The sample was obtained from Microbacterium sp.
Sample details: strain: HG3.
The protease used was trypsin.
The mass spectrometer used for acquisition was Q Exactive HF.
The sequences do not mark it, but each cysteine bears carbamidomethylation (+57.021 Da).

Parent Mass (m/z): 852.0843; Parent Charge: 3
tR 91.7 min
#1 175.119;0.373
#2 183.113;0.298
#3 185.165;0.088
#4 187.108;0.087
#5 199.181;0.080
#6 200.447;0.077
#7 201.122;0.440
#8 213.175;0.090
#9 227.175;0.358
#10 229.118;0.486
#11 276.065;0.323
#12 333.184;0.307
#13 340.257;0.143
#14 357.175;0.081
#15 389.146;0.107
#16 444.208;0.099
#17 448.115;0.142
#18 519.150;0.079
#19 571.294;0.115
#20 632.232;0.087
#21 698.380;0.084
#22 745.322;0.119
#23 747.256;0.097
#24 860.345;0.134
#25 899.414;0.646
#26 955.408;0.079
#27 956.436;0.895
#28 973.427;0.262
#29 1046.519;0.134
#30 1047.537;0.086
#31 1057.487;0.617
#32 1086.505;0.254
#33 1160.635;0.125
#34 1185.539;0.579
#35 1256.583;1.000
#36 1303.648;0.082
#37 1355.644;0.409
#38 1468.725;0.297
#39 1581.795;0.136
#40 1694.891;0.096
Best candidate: LDCDGDAILLLVAQTGPACHTGTR (99%)
Modifications: only the fixed ones | Theoretical neutral mass: 2553.2316 Da | Precursor mass error: -0.2 ppm | Intensity explained: 85% | Backbone bonds with an ion: 15 of 23 | Source protein: Phosphoribosyl-AMP cyclohydrolase (hisI, A0A4Y4B5G8) | Neutral mass: 2553.231 Da
Annotated peaks: 175.119 (y1); 199.181 (int. IL-28); 201.122 (a2); 227.175 (int. IL); 229.118 (b2); 276.065 (int. DC); 333.184 (y3); 340.257 (int. ILL); 357.175 (int. GDAI); 389.146 (b3); 448.115 (int. DCDG); 571.294 (y5); 747.256 (b7); 860.345 (b8); 899.414 (y8); 955.408 (b9-18); 956.436 (y9); 973.427 (b9); 1057.487 (y10); 1086.505 (b10); 1185.539 (y11); 1256.583 (y12); 1355.644 (y13); 1468.725 (y14); 1581.795 (y15); 1694.891 (y16)